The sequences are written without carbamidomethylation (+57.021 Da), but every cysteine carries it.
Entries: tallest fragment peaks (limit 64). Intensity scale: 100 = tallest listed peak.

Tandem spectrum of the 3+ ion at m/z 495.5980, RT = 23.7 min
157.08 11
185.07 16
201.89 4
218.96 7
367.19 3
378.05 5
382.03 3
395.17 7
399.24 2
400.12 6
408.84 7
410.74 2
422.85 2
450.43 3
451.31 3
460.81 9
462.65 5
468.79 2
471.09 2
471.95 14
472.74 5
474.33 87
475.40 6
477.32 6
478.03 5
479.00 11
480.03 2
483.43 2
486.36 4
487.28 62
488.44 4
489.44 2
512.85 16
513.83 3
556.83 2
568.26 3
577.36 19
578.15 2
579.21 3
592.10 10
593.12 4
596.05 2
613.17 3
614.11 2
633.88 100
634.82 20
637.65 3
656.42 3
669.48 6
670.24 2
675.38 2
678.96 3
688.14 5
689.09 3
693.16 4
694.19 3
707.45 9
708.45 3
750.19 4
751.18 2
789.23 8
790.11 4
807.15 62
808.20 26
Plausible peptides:
#1 AM[+15.9949]IEAHKGEEILK (near certain, 99%)
Mods: oxidation on M2 | Monoisotopic mass: 1483.7705 Da | Precursor mass error: +1.1 ppm | Share of listed intensity explained: 27% | Backbone bonds with an ion: 6 of 12 | Stretches of unproven order: K7-K13
Peaks accounted for: 633.88 -> y11^2, 577.36 -> y10^2, 512.85 -> y9^2, 471.95 -> y12^3, 707.45 -> y12^2, 218.96 -> b2, 408.84 -> y7^2, 477.32 -> y8^2

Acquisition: Digestion enzyme: trypsin. Method used for fragmentation: CID. Fragments were measured at unit resolution, so match them within 0.5 m/z.